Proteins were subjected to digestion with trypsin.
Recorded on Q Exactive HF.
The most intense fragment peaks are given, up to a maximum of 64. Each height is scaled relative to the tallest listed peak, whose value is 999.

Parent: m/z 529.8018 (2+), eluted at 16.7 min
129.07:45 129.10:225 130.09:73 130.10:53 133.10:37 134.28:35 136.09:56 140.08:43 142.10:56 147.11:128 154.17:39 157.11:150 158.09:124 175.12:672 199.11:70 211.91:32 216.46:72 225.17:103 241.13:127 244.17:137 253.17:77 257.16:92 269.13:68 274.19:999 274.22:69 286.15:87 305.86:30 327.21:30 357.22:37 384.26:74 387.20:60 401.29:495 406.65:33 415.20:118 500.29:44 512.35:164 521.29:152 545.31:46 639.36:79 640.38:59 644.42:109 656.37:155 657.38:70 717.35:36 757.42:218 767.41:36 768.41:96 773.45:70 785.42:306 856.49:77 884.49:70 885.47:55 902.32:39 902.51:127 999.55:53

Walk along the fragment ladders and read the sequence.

The uncharged mass of the precursor at m/z 529.8018 (2+) is 1057.589 Da.

y ladder from the C-terminus, baseline water + proton = 19.018:
y1 175.12: +156.10 = R
y2 274.19: +99.07 = V
y? 644.42: +370.23 = a stretch that the mass alone does not identify
y? 773.45: +129.03 = E
y? 902.51: +129.06 = E
Mass difference, last y ion to MH+: 156.09 = R

With a proton (1.007) as the starting point, the b ladder from the N-terminus reads:
b2 286.15: +285.14 = a gap that fits E + R, or V + W (order open)
b3 415.20: +129.05 = E
b5 656.37: +241.17 = a gap that fits K + L/I (order open)
b6 785.42: +129.05 = E
b7 884.49: +99.07 = V
End of the b ladder to MH+ - H2O: 156.10 = R

Result: REE[gap 241.17]EVR, incomplete where a mass is shown.

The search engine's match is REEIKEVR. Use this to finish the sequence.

IK accounts for the 241.17 gap (calc. 241.179).
Calculated mass 1057.588 Da; observed 1057.589 Da.

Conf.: firm, 99%
Marked peaks:
| m/z | ion |
|---|---|
| 157.11 | y1-H2O |
| 158.09 | y1-NH3 |
| 175.12 | y1 |
| 257.16 | y2-NH3 |
| 269.13 | b2-NH3 |
| 274.19 | y2 |
| 286.15 | b2 |
| 387.20 | a3 |
| 415.20 | b3 |
| 521.29 | p-NH3^2 |
| 639.36 | b5-NH3 |
| 644.42 | y5 |
| 656.37 | b5 |
| 757.42 | a6 |
| 767.41 | b6-H2O |
| 773.45 | y6 |
| 785.42 | b6 |
| 856.49 | a7 |
| 884.49 | b7 |
| 885.47 | y7-NH3 |
| 902.51 | y7 |